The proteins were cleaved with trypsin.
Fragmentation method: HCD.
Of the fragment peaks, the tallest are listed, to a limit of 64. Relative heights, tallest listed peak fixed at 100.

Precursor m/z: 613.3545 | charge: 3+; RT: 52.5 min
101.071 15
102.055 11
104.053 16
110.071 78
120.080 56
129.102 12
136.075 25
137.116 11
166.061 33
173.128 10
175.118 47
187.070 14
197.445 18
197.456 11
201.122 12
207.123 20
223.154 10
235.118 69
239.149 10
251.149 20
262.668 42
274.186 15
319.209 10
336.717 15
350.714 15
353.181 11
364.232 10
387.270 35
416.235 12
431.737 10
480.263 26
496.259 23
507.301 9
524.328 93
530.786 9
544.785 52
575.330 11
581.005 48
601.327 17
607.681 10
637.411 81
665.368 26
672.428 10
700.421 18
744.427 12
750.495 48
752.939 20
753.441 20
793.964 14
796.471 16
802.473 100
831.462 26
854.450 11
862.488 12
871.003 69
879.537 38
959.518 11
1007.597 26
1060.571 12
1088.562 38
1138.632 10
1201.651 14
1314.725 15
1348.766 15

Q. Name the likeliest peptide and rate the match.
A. PHVRPIMQELLHIVR [0.99]

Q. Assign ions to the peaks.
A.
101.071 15 immonium Q
102.055 11 immonium E
104.053 16 immonium M
110.071 78 immonium H
120.080 56 ?
129.102 12 ?
136.075 25 ?
137.116 11 ?
166.061 33 ?
173.128 10 ?
175.118 47 y1
187.070 14 ?
197.445 18 ?
197.456 11 ?
201.122 12 ?
207.123 20 a2
223.154 10 LH-28 internal
235.118 69 b2
239.149 10 ?
251.149 20 LH internal
262.668 42 y4^2
274.186 15 y2
319.209 10 y5^2
336.717 15 ?
350.714 15 b6^2
353.181 11 ?
364.232 10 LLH internal
387.270 35 y3
416.235 12 b7^2
431.737 10 ?
480.263 26 b8^2
496.259 23 ?
507.301 9 y4-17
524.328 93 y4
530.786 9 ?
544.785 52 b9^2
575.330 11 ?
581.005 48 y14^3
601.327 17 b10^2
607.681 10 p-17^3
637.411 81 y5
665.368 26 ?
672.428 10 a6
700.421 18 b6
744.427 12 y12-17^2
750.495 48 y6
752.939 20 y12^2
753.441 20 y12^2 iso1
793.964 14 y13-17^2
796.471 16 ?
802.473 100 y13^2
831.462 26 b7
854.450 11 ?
862.488 12 y14-17^2
871.003 69 y14^2
879.537 38 y7
959.518 11 b8
1007.597 26 y8
1060.571 12 a9
1088.562 38 b9
1138.632 10 y9
1201.651 14 b10
1314.725 15 b11
1348.766 15 y11